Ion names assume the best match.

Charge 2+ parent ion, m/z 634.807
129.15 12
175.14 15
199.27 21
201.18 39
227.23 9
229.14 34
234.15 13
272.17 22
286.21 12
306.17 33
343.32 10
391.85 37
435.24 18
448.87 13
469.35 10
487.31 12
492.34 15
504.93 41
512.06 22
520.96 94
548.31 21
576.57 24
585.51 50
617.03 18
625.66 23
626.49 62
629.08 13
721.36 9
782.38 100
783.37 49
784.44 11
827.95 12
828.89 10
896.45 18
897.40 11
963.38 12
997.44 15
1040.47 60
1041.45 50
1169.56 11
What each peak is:
m/z 175.14: y1+ +R
m/z 306.17: y2+ +M
m/z 435.24: y3+ +E
m/z 548.31: y4+ +L
m/z 343.32: y5++ +H
m/z 782.38: y6+ +P
m/z 391.85: y6++
m/z 896.45: y7+ +N
m/z 448.87: y7++
m/z 492.34: y8++ +S
m/z 1040.47: y9+ +G
m/z 520.96: y9++
m/z 1169.56: y10+ +E
m/z 585.51: y10++
m/z 229.14: b2+ +VE
m/z 286.21: b3+ +G
m/z 487.31: b5+ +SN
m/z 721.36: b7+ +PH
m/z 963.38: b9+ +LE
m/z 201.18: a2+
m/z 625.66: precursor-H2O++
m/z 783.37: y6+ isotope
m/z 897.40: y7+ isotope
m/z 1041.45: y9+ isotope
Candidate: VEGSNPHLEMR
Match probability: 0.99
Modifications: none; Theoretical neutral mass: 1267.5979 Da; Matched intensity: 70%; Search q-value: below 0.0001; From protein: Cadherin-20 (Cdh20, Q9Z0M3); Location: 353-363; Observed mass: 1267.599 Da; Residues whose order the peaks leave open: none

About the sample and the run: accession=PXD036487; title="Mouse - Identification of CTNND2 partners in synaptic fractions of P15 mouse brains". The origin of the sample is Mus musculus. Experimental condition: strain: Swiss; material: brain synaptic membrane fraction; time: postnatal day 15. The digestion used trypsin. How were the spectra acquired? On Orbitrap Fusion, using HCD. Fragment m/z values are accurate only to about 0.5.